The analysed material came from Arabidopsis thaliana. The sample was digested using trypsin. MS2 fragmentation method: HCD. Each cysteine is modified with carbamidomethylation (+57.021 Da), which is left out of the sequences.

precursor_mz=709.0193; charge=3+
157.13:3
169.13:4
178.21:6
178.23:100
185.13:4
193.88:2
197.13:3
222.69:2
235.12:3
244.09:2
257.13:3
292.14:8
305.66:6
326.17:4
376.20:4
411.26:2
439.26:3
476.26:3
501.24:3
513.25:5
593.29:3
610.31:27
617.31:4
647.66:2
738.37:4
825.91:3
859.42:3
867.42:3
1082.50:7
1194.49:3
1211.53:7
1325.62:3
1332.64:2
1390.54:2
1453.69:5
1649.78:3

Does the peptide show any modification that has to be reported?
Nope.

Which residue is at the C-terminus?
Arginine (R)

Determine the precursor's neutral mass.
Using (m/z − 1.00728) × 3, the mass is 2124.036 Da.

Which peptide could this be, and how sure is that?
IAPGHPVEIETNEQPHSNR, 99%

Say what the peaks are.
y5 610.31
int(PGH) 292.14
y9 1082.50
y10 1211.53
y5(2+) 305.66
y4 513.25
y12 1453.69
y6 738.37
int(PGHPVE) 617.31
b2 185.13
y3 376.20
y7 867.42
y10-NH3 1194.49
y14 1649.78
a2 157.13
y4(2+) 257.13
int(PVEI) 439.26
b5 476.26

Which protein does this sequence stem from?
Ubinuclein-1 (UBN1, Q8RX78), residues 78 to 96 (not unique: other genes encoding it, 4).

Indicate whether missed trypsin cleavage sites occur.
It has none.